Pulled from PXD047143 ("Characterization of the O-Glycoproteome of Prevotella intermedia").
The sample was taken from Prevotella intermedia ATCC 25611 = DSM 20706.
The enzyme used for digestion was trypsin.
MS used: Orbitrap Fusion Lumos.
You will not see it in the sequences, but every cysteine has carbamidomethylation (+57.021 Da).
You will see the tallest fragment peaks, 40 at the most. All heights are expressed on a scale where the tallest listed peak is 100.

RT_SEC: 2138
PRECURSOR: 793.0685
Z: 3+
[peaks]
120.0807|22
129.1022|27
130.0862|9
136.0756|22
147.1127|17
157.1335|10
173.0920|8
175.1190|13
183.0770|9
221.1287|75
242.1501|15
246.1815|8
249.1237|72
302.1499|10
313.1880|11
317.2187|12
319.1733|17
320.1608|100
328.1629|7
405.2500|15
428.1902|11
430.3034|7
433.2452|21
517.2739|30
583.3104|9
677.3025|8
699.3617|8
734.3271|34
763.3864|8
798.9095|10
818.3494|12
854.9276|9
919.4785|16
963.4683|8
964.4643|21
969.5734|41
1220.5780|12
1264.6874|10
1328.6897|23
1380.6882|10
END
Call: unknown
Observed mass: 2376.184 Da